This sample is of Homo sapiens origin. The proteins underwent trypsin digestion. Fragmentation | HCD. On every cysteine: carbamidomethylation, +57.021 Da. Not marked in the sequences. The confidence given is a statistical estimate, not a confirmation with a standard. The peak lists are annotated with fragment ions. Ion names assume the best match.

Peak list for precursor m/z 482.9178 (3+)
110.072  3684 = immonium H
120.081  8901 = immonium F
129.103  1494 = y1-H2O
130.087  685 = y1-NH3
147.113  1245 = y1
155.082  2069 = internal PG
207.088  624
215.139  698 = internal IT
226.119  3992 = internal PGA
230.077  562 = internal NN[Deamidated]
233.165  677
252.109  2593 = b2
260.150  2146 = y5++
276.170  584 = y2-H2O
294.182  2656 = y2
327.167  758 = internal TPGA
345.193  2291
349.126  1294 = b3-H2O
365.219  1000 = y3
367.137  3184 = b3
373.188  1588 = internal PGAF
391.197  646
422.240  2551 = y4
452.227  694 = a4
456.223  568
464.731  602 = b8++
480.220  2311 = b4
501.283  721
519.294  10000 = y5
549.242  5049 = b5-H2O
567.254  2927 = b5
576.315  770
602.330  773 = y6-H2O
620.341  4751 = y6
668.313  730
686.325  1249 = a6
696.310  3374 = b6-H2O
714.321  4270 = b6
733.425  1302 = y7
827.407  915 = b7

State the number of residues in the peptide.
It has 13 residues.

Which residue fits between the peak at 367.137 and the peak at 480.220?
Peak-to-peak difference 113.083; matches leucine or isoleucine (L/I), residue mass 113.084.

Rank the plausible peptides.
HNN[Deamidated]LSFITPGAFK (high, 95%)

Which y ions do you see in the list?
y1, y2, y3, y4, y5, y6 and y7.

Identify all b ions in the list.
b2, b3, b4, b5, b6, b7 and b8.

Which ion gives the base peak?
The ion y5 gives the peak at m/z 519.294; it corresponds to the last 5 residues (PGAFK), charge 1+.

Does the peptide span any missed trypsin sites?
No site was missed.